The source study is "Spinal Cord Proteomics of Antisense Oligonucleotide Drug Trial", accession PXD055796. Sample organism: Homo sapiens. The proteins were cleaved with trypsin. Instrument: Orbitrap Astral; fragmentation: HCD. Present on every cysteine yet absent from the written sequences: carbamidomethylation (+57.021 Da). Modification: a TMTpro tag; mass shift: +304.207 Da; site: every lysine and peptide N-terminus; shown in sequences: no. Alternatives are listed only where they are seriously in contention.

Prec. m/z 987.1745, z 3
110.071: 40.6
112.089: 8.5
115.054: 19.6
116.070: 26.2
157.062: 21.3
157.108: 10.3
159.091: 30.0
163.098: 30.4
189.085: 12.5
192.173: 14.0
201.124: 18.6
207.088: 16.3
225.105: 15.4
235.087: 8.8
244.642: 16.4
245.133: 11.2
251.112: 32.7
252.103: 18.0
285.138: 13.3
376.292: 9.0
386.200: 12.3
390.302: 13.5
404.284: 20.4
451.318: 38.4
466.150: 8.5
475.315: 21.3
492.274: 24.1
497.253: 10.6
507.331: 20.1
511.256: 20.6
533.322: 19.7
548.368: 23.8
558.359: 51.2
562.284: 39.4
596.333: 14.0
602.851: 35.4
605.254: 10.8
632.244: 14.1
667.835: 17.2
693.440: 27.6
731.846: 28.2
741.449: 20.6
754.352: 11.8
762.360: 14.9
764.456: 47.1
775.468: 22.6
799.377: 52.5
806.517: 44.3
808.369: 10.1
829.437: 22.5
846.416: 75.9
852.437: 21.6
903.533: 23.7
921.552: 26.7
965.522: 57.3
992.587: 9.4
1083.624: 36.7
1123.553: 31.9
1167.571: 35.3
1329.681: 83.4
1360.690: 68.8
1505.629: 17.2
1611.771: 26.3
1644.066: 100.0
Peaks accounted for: y4+ 806.517; immonium H 110.071; y1+ 451.318; b10++ 731.846; y3+ 693.440; y5+ 921.552; y5-H2O+ 903.533; b2+ 475.315; b1+ 404.284; b6++ 497.253; a1+ 376.292
Peptide: VAM[+15.9949]SHFEPNEYIHYDLLEK, probability 0.90
Theoretical neutral mass: 2958.5083 Da
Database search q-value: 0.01
Taxon: Homo sapiens
Observed mass: 2958.502 Da
Residues whose order the peaks leave open: M3-F6, E7-E10, Y11-Y14, L17-E18